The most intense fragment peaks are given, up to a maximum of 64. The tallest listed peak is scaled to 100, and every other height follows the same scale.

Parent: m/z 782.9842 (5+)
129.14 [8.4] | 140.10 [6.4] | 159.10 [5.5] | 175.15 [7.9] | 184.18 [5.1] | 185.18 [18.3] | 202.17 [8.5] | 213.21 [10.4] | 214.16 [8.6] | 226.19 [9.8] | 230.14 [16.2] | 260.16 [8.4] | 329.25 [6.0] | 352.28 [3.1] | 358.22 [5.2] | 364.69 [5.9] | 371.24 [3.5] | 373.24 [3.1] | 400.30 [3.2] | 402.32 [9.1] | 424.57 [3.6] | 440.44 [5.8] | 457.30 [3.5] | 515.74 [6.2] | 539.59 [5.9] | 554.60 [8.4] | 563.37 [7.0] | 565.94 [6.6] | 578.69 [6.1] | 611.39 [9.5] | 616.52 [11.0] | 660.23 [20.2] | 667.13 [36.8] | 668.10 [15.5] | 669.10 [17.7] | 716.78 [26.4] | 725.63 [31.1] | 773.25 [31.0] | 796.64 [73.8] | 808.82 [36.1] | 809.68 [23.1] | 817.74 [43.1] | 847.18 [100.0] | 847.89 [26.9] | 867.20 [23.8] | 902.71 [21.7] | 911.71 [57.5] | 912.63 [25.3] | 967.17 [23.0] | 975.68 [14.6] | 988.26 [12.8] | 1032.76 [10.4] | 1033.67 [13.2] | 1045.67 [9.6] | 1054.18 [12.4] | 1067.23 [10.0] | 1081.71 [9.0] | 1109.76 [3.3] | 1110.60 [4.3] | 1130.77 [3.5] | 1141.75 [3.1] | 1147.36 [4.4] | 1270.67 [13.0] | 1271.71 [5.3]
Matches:
1) QTPQPLRHQSYILAVNDQETGSDTTCWLPNDARR (confidence 90%)
Modified residues: none | Formula: C166H260N52O56S | Calculated monoisotopic mass: 3909.8816 Da | Protein: Rho GTPase-activating protein 21 (Arhgap21, Q6DFV3) | Order taken from the database: Q1-T2, P3-Y11, L13-A14, G21-D23, C26-L28, P29-D31, A32-R33
Marked peaks:
159.10: imm. W
175.15: y1
202.17: a2
213.21: b2-NH3
230.14: b2
364.69: y6^2+
402.32: y3
565.94: y9^2+
616.52: y10^2+
667.13: y11^2+
669.10: b11^2+
725.63: b12^2+
796.64: y14^2+
817.74: b14^2+
847.18: y15^2+
867.20: b15^2+
911.71: y16^2+
975.68: y17^2+
1032.76: y18^2+
1045.67: b18^2+

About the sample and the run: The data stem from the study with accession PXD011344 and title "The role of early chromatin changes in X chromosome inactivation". Taxonomy: Mus musculus. Conditions of this sample: strain: TX1072 female embryonic stem cell line or derived clone; material: embryonic stem cell nuclear extract; extract: anti-FLAG immunoprecipitation, on-bead digest. Digestion of the proteins employed trypsin. Precursors were fragmented using HCD; instrument: Orbitrap Fusion. The fragment scans are low resolution (about ±0.5 m/z).